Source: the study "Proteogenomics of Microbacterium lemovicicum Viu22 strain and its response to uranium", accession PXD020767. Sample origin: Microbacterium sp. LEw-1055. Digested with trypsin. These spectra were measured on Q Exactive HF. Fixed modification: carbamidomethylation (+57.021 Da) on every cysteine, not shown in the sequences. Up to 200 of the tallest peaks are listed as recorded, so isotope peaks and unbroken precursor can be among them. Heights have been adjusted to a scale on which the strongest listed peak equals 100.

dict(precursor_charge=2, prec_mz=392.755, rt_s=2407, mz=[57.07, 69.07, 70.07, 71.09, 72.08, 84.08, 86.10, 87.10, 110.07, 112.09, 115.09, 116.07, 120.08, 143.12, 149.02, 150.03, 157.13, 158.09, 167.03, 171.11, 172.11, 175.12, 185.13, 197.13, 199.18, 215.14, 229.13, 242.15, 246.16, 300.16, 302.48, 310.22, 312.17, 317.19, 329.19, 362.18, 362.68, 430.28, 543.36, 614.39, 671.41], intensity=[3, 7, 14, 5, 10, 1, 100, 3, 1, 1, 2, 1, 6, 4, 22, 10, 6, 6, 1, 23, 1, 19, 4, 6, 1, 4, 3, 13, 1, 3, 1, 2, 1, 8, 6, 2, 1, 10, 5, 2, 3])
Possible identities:
1) IGALIAAR | 95%
Mods: none
Bond coverage: 7 of 7
Precursor neutral mass: 783.495 Da
Order taken from the database: none
Peaks accounted for: [(86.10, "immonium L/I"), (171.11, "b2"), (175.12, "y1"), (242.15, "b3"), (430.28, "y4"), (317.19, "y3"), (158.09, "y1-NH3"), (157.13, "internal AL-CO"), (543.36, "y5"), (143.12, "a2"), (185.13, "internal AL"), (229.13, "y2-NH3"), (87.10, "immonium L/I iso1"), (671.41, "y7"), (300.16, "y3-NH3"), (614.39, "y6"), (112.09, "immonium R-NH3"), (172.11, "b2 iso1"), (246.16, "y2")]